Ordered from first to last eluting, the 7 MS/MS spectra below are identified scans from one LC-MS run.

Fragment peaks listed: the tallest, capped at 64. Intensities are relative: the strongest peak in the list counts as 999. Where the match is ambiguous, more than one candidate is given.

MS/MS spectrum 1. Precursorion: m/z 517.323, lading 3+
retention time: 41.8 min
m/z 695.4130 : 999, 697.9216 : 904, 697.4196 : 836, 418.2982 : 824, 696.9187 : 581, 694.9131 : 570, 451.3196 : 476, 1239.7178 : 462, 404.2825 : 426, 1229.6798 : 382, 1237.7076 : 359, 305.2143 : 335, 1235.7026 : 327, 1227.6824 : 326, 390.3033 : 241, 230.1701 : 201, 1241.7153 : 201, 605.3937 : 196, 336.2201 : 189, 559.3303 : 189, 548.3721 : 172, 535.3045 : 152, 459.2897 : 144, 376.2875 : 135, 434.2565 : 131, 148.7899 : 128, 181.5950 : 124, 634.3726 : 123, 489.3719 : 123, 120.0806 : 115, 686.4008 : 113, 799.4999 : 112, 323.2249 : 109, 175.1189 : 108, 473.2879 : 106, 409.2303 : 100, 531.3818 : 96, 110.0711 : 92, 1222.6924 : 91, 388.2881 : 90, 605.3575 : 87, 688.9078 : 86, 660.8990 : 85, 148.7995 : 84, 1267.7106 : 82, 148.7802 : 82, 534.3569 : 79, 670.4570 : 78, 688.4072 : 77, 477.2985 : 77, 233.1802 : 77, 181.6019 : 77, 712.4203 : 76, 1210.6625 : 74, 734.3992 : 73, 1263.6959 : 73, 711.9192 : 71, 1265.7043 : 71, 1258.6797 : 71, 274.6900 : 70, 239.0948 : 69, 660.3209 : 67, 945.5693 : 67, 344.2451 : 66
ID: (tmtpro)-ILREEGPK(tmtpro) (secure)
Modifications: a TMTpro tag on the N-terminus and a TMTpro tag on K8 | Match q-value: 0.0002 | From protein: Electrogenic aspartate/glutamate antiporter SLC25A13, mitochondrial (Slc25a13, Q9QXX4) | Residues: 570-577
Matched peaks:
m/z 695.4130 : 999 n/a, 697.9216 : 904 n/a, 697.4196 : 836 n/a, 418.2982 : 824 b1, 696.9187 : 581 n/a, 694.9131 : 570 n/a, 451.3196 : 476 y1, 1239.7178 : 462 n/a, 404.2825 : 426 n/a, 1229.6798 : 382 n/a, 1237.7076 : 359 n/a, 305.2143 : 335 whole tag, 1235.7026 : 327 n/a, 1227.6824 : 326 n/a, 390.3033 : 241 a1, 230.1701 : 201 n/a, 1241.7153 : 201 n/a, 605.3937 : 196 y3, 336.2201 : 189 n/a, 559.3303 : 189 n/a, 548.3721 : 172 y2, 535.3045 : 152 n/a, 459.2897 : 144 n/a, 376.2875 : 135 n/a, 434.2565 : 131 n/a, 148.7899 : 128 n/a, 181.5950 : 124 n/a, 634.3726 : 123 n/a, 489.3719 : 123 n/a, 120.0806 : 115 n/a, 686.4008 : 113 n/a, 799.4999 : 112 b4-NH3, 323.2249 : 109 n/a, 175.1189 : 108 n/a, 473.2879 : 106 b5++, 409.2303 : 100 n/a, 531.3818 : 96 b2, 110.0711 : 92 n/a, 1222.6924 : 91 n/a, 388.2881 : 90 n/a, 605.3575 : 87 n/a, 688.9078 : 86 n/a, 660.8990 : 85 n/a, 148.7995 : 84 n/a, 1267.7106 : 82 n/a, 148.7802 : 82 n/a, 534.3569 : 79 n/a, 670.4570 : 78 b3-NH3, 688.4072 : 77 n/a, 477.2985 : 77 n/a, 233.1802 : 77 n/a, 181.6019 : 77 n/a, 712.4203 : 76 n/a, 1210.6625 : 74 n/a, 734.3992 : 73 n/a, 1263.6959 : 73 n/a, 711.9192 : 71 n/a, 1265.7043 : 71 n/a, 1258.6797 : 71 n/a, 274.6900 : 70 y2++, 239.0948 : 69 n/a, 660.3209 : 67 n/a, 945.5693 : 67 b5, 344.2451 : 66 b3++

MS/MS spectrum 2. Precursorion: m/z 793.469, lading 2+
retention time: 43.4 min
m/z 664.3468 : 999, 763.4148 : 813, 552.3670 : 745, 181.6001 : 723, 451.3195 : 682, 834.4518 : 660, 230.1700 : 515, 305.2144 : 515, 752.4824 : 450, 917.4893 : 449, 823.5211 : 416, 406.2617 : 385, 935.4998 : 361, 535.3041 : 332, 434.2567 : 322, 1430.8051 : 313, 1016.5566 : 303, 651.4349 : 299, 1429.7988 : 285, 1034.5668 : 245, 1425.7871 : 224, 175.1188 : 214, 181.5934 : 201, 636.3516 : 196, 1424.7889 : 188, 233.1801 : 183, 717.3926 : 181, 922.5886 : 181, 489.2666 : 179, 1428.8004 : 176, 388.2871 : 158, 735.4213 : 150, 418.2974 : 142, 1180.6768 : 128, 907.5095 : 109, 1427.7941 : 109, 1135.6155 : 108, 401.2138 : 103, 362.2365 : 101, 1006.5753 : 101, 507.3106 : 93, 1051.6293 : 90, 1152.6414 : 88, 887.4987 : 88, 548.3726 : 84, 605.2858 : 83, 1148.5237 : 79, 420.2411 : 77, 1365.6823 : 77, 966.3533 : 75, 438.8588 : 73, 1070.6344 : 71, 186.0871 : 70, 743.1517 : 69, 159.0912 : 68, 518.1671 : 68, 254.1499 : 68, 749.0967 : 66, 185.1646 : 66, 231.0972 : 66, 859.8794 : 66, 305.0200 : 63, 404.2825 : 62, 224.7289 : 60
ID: (tmtpro)-TEEVATVTK(tmtpro) (secure)
Modifications: a TMTpro tag on the N-terminus and a TMTpro tag on K9 | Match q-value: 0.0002 | From protein: Protein 4.1 (Epb41, A0A068WAQ5) | Residues: 486-494
Matched peaks:
m/z 664.3468 : 999 b3, 763.4148 : 813 b4, 552.3670 : 745 y2, 181.6001 : 723 n/a, 451.3195 : 682 y1, 834.4518 : 660 b5, 230.1700 : 515 n/a, 305.2144 : 515 whole tag, 752.4824 : 450 y4, 917.4893 : 449 b6-H2O, 823.5211 : 416 y5, 406.2617 : 385 b1, 935.4998 : 361 b6, 535.3041 : 332 b2, 434.2567 : 322 n/a, 1430.8051 : 313 n/a, 1016.5566 : 303 b7-H2O, 651.4349 : 299 y3, 1429.7988 : 285 n/a, 1034.5668 : 245 b7, 1425.7871 : 224 n/a, 175.1188 : 214 n/a, 181.5934 : 201 n/a, 636.3516 : 196 a3, 1424.7889 : 188 n/a, 233.1801 : 183 n/a, 717.3926 : 181 n/a, 922.5886 : 181 y6, 489.2666 : 179 n/a, 1428.8004 : 176 n/a, 388.2871 : 158 n/a, 735.4213 : 150 a4, 418.2974 : 142 n/a, 1180.6768 : 128 y8, 907.5095 : 109 a6, 1427.7941 : 109 n/a, 1135.6155 : 108 b8, 401.2138 : 103 n/a, 362.2365 : 101 n/a, 1006.5753 : 101 a7, 507.3106 : 93 a2, 1051.6293 : 90 y7, 1152.6414 : 88 n/a, 887.4987 : 88 n/a, 548.3726 : 84 n/a, 605.2858 : 83 n/a, 1148.5237 : 79 n/a, 420.2411 : 77 n/a, 1365.6823 : 77 n/a, 966.3533 : 75 n/a, 438.8588 : 73 n/a, 1070.6344 : 71 n/a, 186.0871 : 70 n/a, 743.1517 : 69 n/a, 159.0912 : 68 n/a, 518.1671 : 68 n/a, 254.1499 : 68 n/a, 749.0967 : 66 n/a, 185.1646 : 66 n/a, 231.0972 : 66 n/a, 859.8794 : 66 n/a, 305.0200 : 63 n/a, 404.2825 : 62 n/a, 224.7289 : 60 n/a

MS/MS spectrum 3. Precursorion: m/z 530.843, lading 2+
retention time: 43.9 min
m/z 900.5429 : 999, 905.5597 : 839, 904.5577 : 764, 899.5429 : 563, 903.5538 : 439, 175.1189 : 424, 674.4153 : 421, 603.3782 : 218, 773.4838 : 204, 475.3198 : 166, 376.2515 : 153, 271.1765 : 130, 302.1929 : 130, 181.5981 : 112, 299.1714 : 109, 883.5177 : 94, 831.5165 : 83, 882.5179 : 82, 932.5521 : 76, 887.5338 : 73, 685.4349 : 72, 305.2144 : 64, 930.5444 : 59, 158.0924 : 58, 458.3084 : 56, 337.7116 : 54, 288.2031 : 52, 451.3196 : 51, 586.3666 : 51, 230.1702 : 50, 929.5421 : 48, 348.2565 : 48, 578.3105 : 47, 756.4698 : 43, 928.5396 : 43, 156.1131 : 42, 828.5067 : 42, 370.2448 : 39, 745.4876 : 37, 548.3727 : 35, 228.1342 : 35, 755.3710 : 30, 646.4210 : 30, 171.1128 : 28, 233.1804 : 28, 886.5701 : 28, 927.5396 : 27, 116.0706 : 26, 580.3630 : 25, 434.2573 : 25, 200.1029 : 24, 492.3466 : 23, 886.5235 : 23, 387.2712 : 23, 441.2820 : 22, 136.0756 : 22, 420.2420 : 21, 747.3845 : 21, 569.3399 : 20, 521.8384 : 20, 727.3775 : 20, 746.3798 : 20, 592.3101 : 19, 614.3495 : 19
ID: (tmtpro)-AVQAVLR (secure)
Modifications: a TMTpro tag on the N-terminus | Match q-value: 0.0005
Matched peaks:
m/z 900.5429 : 999 n/a, 905.5597 : 839 n/a, 904.5577 : 764 n/a, 899.5429 : 563 n/a, 903.5538 : 439 n/a, 175.1189 : 424 y1, 674.4153 : 421 b4, 603.3782 : 218 b3, 773.4838 : 204 b5, 475.3198 : 166 b2, 376.2515 : 153 b1, 271.1765 : 130 y2-NH3, 302.1929 : 130 n/a, 181.5981 : 112 n/a, 299.1714 : 109 VQA internal, 883.5177 : 94 n/a, 831.5165 : 83 n/a, 882.5179 : 82 n/a, 932.5521 : 76 n/a, 887.5338 : 73 n/a, 685.4349 : 72 y6, 305.2144 : 64 whole tag, 930.5444 : 59 n/a, 158.0924 : 58 y1-NH3, 458.3084 : 56 y4, 337.7116 : 54 n/a, 288.2031 : 52 y2, 451.3196 : 51 n/a, 586.3666 : 51 y5, 230.1702 : 50 n/a, 929.5421 : 48 n/a, 348.2565 : 48 a1, 578.3105 : 47 n/a, 756.4698 : 43 n/a, 928.5396 : 43 n/a, 156.1131 : 42 n/a, 828.5067 : 42 n/a, 370.2448 : 39 y3-NH3, 745.4876 : 37 a5, 548.3727 : 35 n/a, 228.1342 : 35 n/a, 755.3710 : 30 n/a, 646.4210 : 30 a4, 171.1128 : 28 n/a, 233.1804 : 28 n/a, 886.5701 : 28 b6, 927.5396 : 27 n/a, 116.0706 : 26 n/a, 580.3630 : 25 n/a, 434.2573 : 25 n/a, 200.1029 : 24 n/a, 492.3466 : 23 n/a, 886.5235 : 23 n/a, 387.2712 : 23 y3, 441.2820 : 22 y4-NH3, 136.0756 : 22 n/a, 420.2420 : 21 n/a, 747.3845 : 21 n/a, 569.3399 : 20 y5-NH3, 521.8384 : 20 precursor-H2O++, 727.3775 : 20 n/a, 746.3798 : 20 n/a, 592.3101 : 19 n/a, 614.3495 : 19 n/a

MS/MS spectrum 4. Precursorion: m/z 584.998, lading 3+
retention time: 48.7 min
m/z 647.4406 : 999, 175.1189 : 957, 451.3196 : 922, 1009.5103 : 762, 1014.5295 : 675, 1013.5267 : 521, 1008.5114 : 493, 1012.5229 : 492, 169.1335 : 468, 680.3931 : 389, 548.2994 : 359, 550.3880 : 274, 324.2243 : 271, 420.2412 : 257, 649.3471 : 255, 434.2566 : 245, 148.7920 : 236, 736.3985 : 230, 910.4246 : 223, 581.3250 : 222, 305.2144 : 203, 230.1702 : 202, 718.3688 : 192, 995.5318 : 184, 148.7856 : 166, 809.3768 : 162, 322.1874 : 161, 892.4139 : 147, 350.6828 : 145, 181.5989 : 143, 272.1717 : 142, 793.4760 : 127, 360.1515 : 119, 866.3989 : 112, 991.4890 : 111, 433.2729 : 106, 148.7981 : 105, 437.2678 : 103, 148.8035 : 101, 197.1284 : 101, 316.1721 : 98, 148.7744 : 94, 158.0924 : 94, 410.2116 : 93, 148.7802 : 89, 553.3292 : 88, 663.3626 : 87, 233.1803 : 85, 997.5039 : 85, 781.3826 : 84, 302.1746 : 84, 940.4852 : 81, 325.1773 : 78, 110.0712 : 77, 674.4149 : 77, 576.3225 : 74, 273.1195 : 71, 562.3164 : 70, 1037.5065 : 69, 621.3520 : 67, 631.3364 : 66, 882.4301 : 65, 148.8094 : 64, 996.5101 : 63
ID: (tmtpro)-DQTC(cam)TPVPVK(tmtpro) (secure)
Modifications: a TMTpro tag on the N-terminus, carbamidomethylation on C4 and a TMTpro tag on K10 | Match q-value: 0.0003 | From protein: Dihydropyrimidinase (Dpys, Q9EQF5) | Residues: 480-489
Matched peaks:
m/z 647.4406 : 999 y3, 175.1189 : 957 n/a, 451.3196 : 922 y1, 1009.5103 : 762 n/a, 1014.5295 : 675 n/a, 1013.5267 : 521 n/a, 1008.5114 : 493 n/a, 1012.5229 : 492 n/a, 169.1335 : 468 n/a, 680.3931 : 389 n/a, 548.2994 : 359 b2, 550.3880 : 274 y2, 324.2243 : 271 y3++, 420.2412 : 257 b1, 649.3471 : 255 b3, 434.2566 : 245 n/a, 148.7920 : 236 n/a, 736.3985 : 230 n/a, 910.4246 : 223 b5, 581.3250 : 222 n/a, 305.2144 : 203 whole tag, 230.1702 : 202 n/a, 718.3688 : 192 n/a, 995.5318 : 184 n/a, 148.7856 : 166 n/a, 809.3768 : 162 b4, 322.1874 : 161 n/a, 892.4139 : 147 b5-H2O, 350.6828 : 145 n/a, 181.5989 : 143 n/a, 272.1717 : 142 n/a, 793.4760 : 127 n/a, 360.1515 : 119 n/a, 866.3989 : 112 n/a, 991.4890 : 111 n/a, 433.2729 : 106 n/a, 148.7981 : 105 n/a, 437.2678 : 103 n/a, 148.8035 : 101 n/a, 197.1284 : 101 n/a, 316.1721 : 98 n/a, 148.7744 : 94 n/a, 158.0924 : 94 n/a, 410.2116 : 93 n/a, 148.7802 : 89 n/a, 553.3292 : 88 n/a, 663.3626 : 87 n/a, 233.1803 : 85 n/a, 997.5039 : 85 n/a, 781.3826 : 84 a4, 302.1746 : 84 n/a, 940.4852 : 81 n/a, 325.1773 : 78 n/a, 110.0712 : 77 n/a, 674.4149 : 77 n/a, 576.3225 : 74 n/a, 273.1195 : 71 n/a, 562.3164 : 70 n/a, 1037.5065 : 69 n/a, 621.3520 : 67 a3, 631.3364 : 66 b3-H2O, 882.4301 : 65 a5, 148.8094 : 64 n/a, 996.5101 : 63 n/a

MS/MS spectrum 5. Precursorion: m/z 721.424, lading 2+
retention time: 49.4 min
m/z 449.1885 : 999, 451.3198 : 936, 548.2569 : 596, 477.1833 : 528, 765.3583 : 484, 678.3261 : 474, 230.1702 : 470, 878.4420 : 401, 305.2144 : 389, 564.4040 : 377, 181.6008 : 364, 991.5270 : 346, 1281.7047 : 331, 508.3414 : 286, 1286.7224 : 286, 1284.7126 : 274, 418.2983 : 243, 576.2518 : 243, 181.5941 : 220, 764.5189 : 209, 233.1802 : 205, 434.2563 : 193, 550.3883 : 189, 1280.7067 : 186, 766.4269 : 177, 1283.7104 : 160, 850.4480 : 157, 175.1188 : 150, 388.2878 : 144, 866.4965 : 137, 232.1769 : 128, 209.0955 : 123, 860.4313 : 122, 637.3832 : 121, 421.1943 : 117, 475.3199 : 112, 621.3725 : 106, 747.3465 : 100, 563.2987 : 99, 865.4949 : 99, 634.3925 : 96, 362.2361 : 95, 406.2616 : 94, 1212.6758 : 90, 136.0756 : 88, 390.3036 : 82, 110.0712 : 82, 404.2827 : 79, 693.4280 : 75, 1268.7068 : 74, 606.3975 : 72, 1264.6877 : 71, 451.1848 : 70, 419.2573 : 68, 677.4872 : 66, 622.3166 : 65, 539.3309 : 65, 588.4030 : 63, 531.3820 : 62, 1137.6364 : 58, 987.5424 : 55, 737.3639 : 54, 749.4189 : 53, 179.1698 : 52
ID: (tmtpro)-EEDSIIK(tmtpro) (secure)
Modifications: a TMTpro tag on the N-terminus and a TMTpro tag on K7 | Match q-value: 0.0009
Matched peaks:
m/z 449.1885 : 999 n/a, 451.3198 : 936 y1, 548.2569 : 596 n/a, 477.1833 : 528 n/a, 765.3583 : 484 b4, 678.3261 : 474 b3, 230.1702 : 470 n/a, 878.4420 : 401 b5, 305.2144 : 389 whole tag, 564.4040 : 377 y2, 181.6008 : 364 n/a, 991.5270 : 346 b6, 1281.7047 : 331 n/a, 508.3414 : 286 n/a, 1286.7224 : 286 n/a, 1284.7126 : 274 n/a, 418.2983 : 243 n/a, 576.2518 : 243 n/a, 181.5941 : 220 n/a, 764.5189 : 209 y4, 233.1802 : 205 n/a, 434.2563 : 193 b1, 550.3883 : 189 n/a, 1280.7067 : 186 n/a, 766.4269 : 177 n/a, 1283.7104 : 160 n/a, 850.4480 : 157 a5, 175.1188 : 150 n/a, 388.2878 : 144 n/a, 866.4965 : 137 n/a, 232.1769 : 128 n/a, 209.0955 : 123 n/a, 860.4313 : 122 b5-H2O, 637.3832 : 121 n/a, 421.1943 : 117 n/a, 475.3199 : 112 n/a, 621.3725 : 106 n/a, 747.3465 : 100 b4-H2O, 563.2987 : 99 b2, 865.4949 : 99 n/a, 634.3925 : 96 n/a, 362.2361 : 95 n/a, 406.2616 : 94 a1, 1212.6758 : 90 n/a, 136.0756 : 88 n/a, 390.3036 : 82 n/a, 110.0712 : 82 n/a, 404.2827 : 79 n/a, 693.4280 : 75 n/a, 1268.7068 : 74 n/a, 606.3975 : 72 n/a, 1264.6877 : 71 n/a, 451.1848 : 70 n/a, 419.2573 : 68 n/a, 677.4872 : 66 y3, 622.3166 : 65 n/a, 539.3309 : 65 n/a, 588.4030 : 63 n/a, 531.3820 : 62 n/a, 1137.6364 : 58 n/a, 987.5424 : 55 n/a, 737.3639 : 54 a4, 749.4189 : 53 n/a, 179.1698 : 52 n/a

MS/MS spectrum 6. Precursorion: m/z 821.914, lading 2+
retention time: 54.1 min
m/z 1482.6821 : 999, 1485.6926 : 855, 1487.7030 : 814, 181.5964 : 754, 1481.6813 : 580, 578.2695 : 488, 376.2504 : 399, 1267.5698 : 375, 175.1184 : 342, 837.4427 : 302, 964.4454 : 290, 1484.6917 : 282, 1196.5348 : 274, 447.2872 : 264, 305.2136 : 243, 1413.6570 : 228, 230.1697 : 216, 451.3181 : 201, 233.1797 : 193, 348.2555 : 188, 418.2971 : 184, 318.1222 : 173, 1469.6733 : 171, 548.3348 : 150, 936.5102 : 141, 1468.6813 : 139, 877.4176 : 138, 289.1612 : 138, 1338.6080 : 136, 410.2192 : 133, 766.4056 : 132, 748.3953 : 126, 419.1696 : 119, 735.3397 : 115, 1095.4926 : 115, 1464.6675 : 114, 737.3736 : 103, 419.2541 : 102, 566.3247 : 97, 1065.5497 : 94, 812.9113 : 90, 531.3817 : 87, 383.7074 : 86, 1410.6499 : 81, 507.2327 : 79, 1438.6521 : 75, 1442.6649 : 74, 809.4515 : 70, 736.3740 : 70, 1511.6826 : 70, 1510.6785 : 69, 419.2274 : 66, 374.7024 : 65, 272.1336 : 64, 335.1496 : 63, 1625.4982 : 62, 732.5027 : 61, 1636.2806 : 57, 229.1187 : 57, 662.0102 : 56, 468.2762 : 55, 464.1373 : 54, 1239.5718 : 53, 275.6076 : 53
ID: (tmtpro)-AATMSAVEAATC(cam)R (secure)
Modifications: a TMTpro tag on the N-terminus and carbamidomethylation on C12 | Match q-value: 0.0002 | From protein: Pyrroline-5-carboxylate reductase 3 (Pycr3, Q9DCC4) | Residues: 255-267
Matched peaks:
m/z 1482.6821 : 999 n/a, 1485.6926 : 855 n/a, 1487.7030 : 814 n/a, 181.5964 : 754 n/a, 1481.6813 : 580 n/a, 578.2695 : 488 y5, 376.2504 : 399 b1, 1267.5698 : 375 y12, 175.1184 : 342 y1, 837.4427 : 302 b6, 964.4454 : 290 y9, 1484.6917 : 282 n/a, 1196.5348 : 274 y11, 447.2872 : 264 b2, 305.2136 : 243 whole tag, 1413.6570 : 228 n/a, 230.1697 : 216 n/a, 451.3181 : 201 n/a, 233.1797 : 193 n/a, 348.2555 : 188 a1, 418.2971 : 184 n/a, 318.1222 : 173 y2-NH3, 1469.6733 : 171 n/a, 548.3348 : 150 b3, 936.5102 : 141 b7, 1468.6813 : 139 n/a, 877.4176 : 138 y8, 289.1612 : 138 n/a, 1338.6080 : 136 n/a, 410.2192 : 133 n/a, 766.4056 : 132 b5, 748.3953 : 126 b5-H2O, 419.1696 : 119 y3-NH3, 735.3397 : 115 n/a, 1095.4926 : 115 y10, 1464.6675 : 114 n/a, 737.3736 : 103 n/a, 419.2541 : 102 n/a, 566.3247 : 97 n/a, 1065.5497 : 94 b8, 812.9113 : 90 precursor-H2O++, 531.3817 : 87 n/a, 383.7074 : 86 n/a, 1410.6499 : 81 n/a, 507.2327 : 79 y4, 1438.6521 : 75 n/a, 1442.6649 : 74 n/a, 809.4515 : 70 a6, 736.3740 : 70 n/a, 1511.6826 : 70 n/a, 1510.6785 : 69 n/a, 419.2274 : 66 n/a, 374.7024 : 65 n/a, 272.1336 : 64 n/a, 335.1496 : 63 y2, 1625.4982 : 62 n/a, 732.5027 : 61 n/a, 1636.2806 : 57 n/a, 229.1187 : 57 n/a, 662.0102 : 56 n/a, 468.2762 : 55 n/a, 464.1373 : 54 n/a, 1239.5718 : 53 n/a, 275.6076 : 53 n/a

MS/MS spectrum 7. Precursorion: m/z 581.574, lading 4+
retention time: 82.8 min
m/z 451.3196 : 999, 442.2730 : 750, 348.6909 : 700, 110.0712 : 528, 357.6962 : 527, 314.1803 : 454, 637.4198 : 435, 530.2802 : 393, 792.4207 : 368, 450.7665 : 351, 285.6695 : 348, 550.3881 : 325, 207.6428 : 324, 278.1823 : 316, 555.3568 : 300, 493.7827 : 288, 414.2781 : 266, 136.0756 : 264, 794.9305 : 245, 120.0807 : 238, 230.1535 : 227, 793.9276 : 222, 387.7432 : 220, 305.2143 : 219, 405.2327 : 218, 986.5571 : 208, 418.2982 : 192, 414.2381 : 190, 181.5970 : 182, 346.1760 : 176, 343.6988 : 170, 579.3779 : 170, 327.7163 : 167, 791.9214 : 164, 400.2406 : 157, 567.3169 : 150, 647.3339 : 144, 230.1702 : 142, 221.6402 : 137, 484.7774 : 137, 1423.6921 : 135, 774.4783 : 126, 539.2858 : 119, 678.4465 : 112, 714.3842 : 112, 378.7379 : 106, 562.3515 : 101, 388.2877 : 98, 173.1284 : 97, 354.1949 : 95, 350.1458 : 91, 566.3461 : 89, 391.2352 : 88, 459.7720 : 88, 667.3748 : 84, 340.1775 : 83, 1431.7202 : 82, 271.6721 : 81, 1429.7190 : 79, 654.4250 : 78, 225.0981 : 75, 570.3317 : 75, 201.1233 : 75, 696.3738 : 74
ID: (tmtpro)-HQGSLYSLFPDHSVK(tmtpro) (secure)
Modifications: a TMTpro tag on the N-terminus and a TMTpro tag on K15 | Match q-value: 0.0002 | From protein: Regucalcin (Rgn, Q64374) | Residues: 130-144
Matched peaks:
m/z 451.3196 : 999 y1, 442.2730 : 750 b1, 348.6909 : 700 b4-H2O++, 110.0712 : 528 imm(H), 357.6962 : 527 b4++, 314.1803 : 454 b3++, 637.4198 : 435 y3, 530.2802 : 393 b7-H2O++, 792.4207 : 368 n/a, 450.7665 : 351 n/a, 285.6695 : 348 b2++, 550.3881 : 325 y2, 207.6428 : 324 n/a, 278.1823 : 316 n/a, 555.3568 : 300 n/a, 493.7827 : 288 y6++, 414.2781 : 266 a1, 136.0756 : 264 imm(Y), 794.9305 : 245 n/a, 120.0807 : 238 imm(F), 230.1535 : 227 n/a, 793.9276 : 222 n/a, 387.7432 : 220 y4++, 305.2143 : 219 whole tag, 405.2327 : 218 b5-H2O++, 986.5571 : 208 y6, 418.2982 : 192 n/a, 414.2381 : 190 b5++, 181.5970 : 182 n/a, 346.1760 : 176 n/a, 343.6988 : 170 n/a, 579.3779 : 170 n/a, 327.7163 : 167 n/a, 791.9214 : 164 n/a, 400.2406 : 157 n/a, 567.3169 : 150 y7++, 647.3339 : 144 n/a, 230.1702 : 142 n/a, 221.6402 : 137 b1++, 484.7774 : 137 y6-H2O++, 1423.6921 : 135 n/a, 774.4783 : 126 y4, 539.2858 : 119 b7++, 678.4465 : 112 n/a, 714.3842 : 112 b4, 378.7379 : 106 y4-H2O++, 562.3515 : 101 n/a, 388.2877 : 98 n/a, 173.1284 : 97 SL-CO internal, 354.1949 : 95 n/a, 350.1458 : 91 PDH internal, 566.3461 : 89 n/a, 391.2352 : 88 n/a, 459.7720 : 88 n/a, 667.3748 : 84 y9++, 340.1775 : 83 n/a, 1431.7202 : 82 n/a, 271.6721 : 81 n/a, 1429.7190 : 79 n/a, 654.4250 : 78 n/a, 225.0981 : 75 HS internal, 570.3317 : 75 b2, 201.1233 : 75 SL internal, 696.3738 : 74 b4-H2O

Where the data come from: The sample material stems from Mus musculus. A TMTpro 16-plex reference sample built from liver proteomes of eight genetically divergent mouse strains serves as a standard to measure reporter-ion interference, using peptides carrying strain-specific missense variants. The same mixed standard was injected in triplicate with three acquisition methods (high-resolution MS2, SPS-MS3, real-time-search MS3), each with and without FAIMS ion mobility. The sample: material: liver; mixed channels: liver from 8 mouse strains (129S1/SvImJ, A/J, C57BL/6J, CAST/EiJ, NOD/ShiLtJ, NZO/HlLtJ, PWK/PhJ, WSB/EiJ). The digesting enzyme was trypsin. The spectra come from Orbitrap Eclipse, and fragmentation was by HCD.